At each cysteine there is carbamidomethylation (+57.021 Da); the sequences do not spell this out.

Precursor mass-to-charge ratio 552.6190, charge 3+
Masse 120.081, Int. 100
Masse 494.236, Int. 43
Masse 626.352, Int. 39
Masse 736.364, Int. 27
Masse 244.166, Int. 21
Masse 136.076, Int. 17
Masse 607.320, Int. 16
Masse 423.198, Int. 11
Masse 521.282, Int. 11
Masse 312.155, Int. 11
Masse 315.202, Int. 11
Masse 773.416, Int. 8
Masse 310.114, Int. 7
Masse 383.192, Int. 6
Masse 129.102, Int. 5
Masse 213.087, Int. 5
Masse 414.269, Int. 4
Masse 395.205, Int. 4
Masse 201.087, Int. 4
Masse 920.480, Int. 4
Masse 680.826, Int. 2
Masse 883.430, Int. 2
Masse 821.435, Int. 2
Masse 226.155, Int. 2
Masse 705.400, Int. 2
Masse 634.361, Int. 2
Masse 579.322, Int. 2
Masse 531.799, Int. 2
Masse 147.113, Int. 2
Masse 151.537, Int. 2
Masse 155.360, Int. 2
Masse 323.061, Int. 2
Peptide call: HGDIAIEFFPDVAPK, 0.99
Modified residues: none
Formula: C78H114N18O22
Monoisotopic mass: 1654.8355 Da
Intensity explained: 87%
Bond coverage: 11 of 14
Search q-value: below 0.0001
Source protein: peptidylprolyl isomerase (NVIE_002170, A0A060HGF4)
Position in protein: 10-24
Measured neutral mass: 1654.835 Da
Stretches of unproven order: H1-D3, P10-D11
Fragment assignments: 147.113 (y1) | 244.166 (y2) | 315.202 (y3) | 414.269 (y4) | 626.352 (y6) | 773.416 (y7) | 920.480 (y8) | 310.114 (b3) | 423.198 (b4) | 494.236 (b5) | 607.320 (b6) | 736.364 (b7) | 883.430 (b8) | 129.102 (y1-H2O) | 226.155 (y2-H2O) | 395.205 (a4) | 579.322 (a6) | 213.087 (int(PD)) | 312.155 (int(PDV)) | 383.192 (int(PDVA)) | 120.081 (imm F)

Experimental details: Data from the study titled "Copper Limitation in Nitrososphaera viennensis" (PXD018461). Biological source: Nitrososphaera viennensis EN76. Experimental condition: strain: EN76; material: cells; treatment: copper limitation (TETA chelator); time: 13 days; extract: TRIzol protein extract. The proteins were cleaved with trypsin. MS/MS acquired on Q Exactive Plus. Note that fragments of known charge are reported as if singly charged.